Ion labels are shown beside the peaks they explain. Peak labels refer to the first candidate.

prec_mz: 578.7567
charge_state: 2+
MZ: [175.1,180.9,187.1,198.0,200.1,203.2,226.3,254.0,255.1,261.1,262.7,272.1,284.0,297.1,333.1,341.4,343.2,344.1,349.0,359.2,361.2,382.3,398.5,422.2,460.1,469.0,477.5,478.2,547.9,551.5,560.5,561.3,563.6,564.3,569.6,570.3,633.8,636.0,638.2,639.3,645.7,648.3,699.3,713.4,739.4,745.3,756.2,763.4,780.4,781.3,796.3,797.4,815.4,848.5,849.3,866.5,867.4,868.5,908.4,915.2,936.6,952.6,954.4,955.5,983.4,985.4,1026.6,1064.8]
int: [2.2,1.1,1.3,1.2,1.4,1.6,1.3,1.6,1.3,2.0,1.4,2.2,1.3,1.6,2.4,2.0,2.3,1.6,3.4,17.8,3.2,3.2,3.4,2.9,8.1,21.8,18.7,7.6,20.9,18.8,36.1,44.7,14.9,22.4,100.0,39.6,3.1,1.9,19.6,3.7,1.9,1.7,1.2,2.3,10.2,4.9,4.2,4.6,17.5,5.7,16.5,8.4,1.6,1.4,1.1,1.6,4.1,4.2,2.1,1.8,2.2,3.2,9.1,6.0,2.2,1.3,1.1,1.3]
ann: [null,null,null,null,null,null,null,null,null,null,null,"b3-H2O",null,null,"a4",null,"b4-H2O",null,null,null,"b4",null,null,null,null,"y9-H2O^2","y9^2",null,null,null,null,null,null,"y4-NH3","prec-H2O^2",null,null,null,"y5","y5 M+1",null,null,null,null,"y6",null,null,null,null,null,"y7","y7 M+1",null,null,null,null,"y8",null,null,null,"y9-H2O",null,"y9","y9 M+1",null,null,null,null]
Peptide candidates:
1) TTSAGTGGMW[+31.9898]R - 65%
2) TTSAGTGGM[+31.9898]WR - 25%
These differ only in where the modification sits.
From protein: Protein transport protein Sec61 subunit beta (SEC61B, P60468) | Residues: 47-57 | Organism: Homo sapiens | Neutral mass: 1155.499 Da

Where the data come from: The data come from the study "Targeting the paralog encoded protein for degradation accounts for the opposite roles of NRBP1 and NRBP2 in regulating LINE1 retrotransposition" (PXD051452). Organism(s): Homo sapiens. Experimental condition: strain: MCF-7; material: cells; extract: immunoprecipitate, in-gel trypsin digest. The proteins were cleaved with trypsin. The fragment scans are low resolution (about ±0.5 m/z).